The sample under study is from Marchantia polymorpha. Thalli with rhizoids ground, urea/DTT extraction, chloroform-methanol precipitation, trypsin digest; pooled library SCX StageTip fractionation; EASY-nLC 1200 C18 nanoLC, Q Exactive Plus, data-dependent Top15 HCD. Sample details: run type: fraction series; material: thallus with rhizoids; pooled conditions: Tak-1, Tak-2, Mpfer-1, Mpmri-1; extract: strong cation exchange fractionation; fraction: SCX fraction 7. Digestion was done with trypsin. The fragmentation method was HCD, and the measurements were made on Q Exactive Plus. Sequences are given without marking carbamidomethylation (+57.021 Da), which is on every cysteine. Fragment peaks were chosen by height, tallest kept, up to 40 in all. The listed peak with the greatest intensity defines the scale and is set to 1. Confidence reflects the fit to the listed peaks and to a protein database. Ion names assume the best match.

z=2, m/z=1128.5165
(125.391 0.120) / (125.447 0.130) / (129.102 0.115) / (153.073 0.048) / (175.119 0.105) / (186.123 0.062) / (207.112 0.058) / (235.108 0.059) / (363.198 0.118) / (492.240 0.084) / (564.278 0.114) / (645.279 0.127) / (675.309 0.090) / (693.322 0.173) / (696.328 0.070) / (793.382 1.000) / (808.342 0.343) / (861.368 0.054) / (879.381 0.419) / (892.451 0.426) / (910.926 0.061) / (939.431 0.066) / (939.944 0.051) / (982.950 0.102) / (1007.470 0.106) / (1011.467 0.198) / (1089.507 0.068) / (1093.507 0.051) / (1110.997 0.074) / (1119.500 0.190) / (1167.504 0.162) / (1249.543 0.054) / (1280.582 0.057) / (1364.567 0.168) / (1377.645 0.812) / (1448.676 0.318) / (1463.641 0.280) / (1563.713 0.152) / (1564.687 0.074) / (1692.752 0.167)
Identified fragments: y1 +R 175.119 | y3 +ST 363.198 | y4 +E 492.240 | y6 +GF 696.328 | y7 +P 793.382 | y8 +V 892.451 | y9 +D 1007.470 | y10 +C 1167.504 | y11 +L 1280.582 | y12 +P 1377.645 | y13 +A 1448.676 | y14 +D 1563.713 | y15 +E 1692.752 | y16++ +K 910.926 | y17++ +G 939.431 | y18++ +S 982.950 | y19++ +G 1011.467 | b2 +AY 235.108 | b6 564.278 | b7 +E 693.322 | b8 +D 808.342 | b9 +A 879.381 | b11 +PL 1089.507 | b12 +C 1249.543 | b13 +D 1364.567 | b14 +V 1463.641 | b7-H2O 675.309 | b9-H2O 861.368 | a2 207.112 | precursor-H2O++ 1119.500 | internal GK 186.123
Top hit: AYGSGKEDAPLCDVPGFESTR (99%)
Explained intensity: 89%; Bond coverage: 17 of 20; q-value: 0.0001; Measured neutral mass: 2255.018 Da